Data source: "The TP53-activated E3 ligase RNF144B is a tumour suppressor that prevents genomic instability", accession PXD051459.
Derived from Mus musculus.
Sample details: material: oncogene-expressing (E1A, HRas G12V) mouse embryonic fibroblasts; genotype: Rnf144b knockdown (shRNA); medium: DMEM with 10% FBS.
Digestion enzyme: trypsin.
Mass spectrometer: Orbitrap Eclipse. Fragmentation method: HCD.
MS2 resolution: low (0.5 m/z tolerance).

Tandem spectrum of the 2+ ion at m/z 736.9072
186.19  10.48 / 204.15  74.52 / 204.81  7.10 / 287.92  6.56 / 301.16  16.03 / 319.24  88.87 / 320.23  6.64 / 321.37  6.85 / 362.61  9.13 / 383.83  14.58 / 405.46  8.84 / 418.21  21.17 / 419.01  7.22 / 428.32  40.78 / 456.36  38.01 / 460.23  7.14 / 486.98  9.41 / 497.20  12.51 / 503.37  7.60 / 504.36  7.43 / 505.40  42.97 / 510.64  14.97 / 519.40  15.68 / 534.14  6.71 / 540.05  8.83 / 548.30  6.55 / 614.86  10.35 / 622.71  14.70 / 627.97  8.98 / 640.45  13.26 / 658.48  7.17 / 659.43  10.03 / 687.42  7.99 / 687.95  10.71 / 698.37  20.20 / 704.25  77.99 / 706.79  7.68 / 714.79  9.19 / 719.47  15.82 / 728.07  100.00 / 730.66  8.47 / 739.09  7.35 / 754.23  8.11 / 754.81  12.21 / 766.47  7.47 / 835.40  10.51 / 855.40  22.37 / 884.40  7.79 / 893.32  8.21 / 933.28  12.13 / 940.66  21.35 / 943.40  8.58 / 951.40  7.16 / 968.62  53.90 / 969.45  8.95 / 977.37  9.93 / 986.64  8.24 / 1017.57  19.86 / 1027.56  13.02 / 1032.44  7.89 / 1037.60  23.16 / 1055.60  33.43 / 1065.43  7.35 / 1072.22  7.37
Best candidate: RVTVPSNTISVN(+0.98)GK (0.98)
Modified residues: deamidation on N12 | Formula: C62H109N19O22 | Monoisotopic mass: 1471.7995 Da | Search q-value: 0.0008 | From protein: Cordon-bleu protein-like 1 (Cobll1, Q3UMF0) | Taxon: Mus musculus | Precursor neutral mass: 1471.800 Da
Fragment annotation: y2 (204.15); y3 (319.24); y4 (418.21); y5 (505.40); y7 (719.47); y10 (1017.57); b4 (456.36); b6 (640.45); b8 (855.40); b9 (968.62); b10 (1055.60); y2-H2O (186.19); y3-H2O (301.16); b10-H2O (1037.60); a9 (940.66); a4 or b8(2+) (428.32); prec-H2O(2+) (728.07); b9 13C (969.45)